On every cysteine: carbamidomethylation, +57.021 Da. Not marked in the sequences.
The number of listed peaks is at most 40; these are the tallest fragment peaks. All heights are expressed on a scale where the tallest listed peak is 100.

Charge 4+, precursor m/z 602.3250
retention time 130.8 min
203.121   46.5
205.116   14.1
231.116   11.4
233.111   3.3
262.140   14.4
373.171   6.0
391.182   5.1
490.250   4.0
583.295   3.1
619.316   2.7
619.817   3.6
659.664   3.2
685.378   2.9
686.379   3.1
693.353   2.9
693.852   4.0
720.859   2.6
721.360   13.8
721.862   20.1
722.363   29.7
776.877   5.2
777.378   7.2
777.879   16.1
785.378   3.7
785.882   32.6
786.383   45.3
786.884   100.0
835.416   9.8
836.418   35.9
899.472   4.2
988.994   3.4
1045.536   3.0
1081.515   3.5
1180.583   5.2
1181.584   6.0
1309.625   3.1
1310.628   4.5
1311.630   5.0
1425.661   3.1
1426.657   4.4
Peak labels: 583.295 = b10++ | 659.664 = b17+++ | 685.378 = b6+ | 899.472 = b8+ | 988.994 = b17++ | 1045.536 = b18++
Plausible peptides:
1. TGRWLAVDHENVRPDMVLLGK: probable
Modified residues: none
Error: +3.0 ppm
Matched intensity: 4%
Bonds covered: 5 of 20
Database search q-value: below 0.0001
Protein match: Ornithine aminotransferase, mitochondrial (Oat, P29758)
Position in protein: 272-292
Taxon: Mus musculus
Precursor neutral mass: 2405.271 Da
Stretches of unproven order: T1-A6, V7-D8, H9-E10, N11-V17, L19-K21

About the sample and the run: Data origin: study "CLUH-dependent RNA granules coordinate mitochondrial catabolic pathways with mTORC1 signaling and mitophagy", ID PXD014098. Sample: Mus musculus. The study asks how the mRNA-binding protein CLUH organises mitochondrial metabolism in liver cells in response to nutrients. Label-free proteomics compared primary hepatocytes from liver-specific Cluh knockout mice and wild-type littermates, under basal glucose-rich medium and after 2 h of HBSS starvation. The proteins had been digested by trypsin. Fragmentation: HCD; instrument: Q Exactive.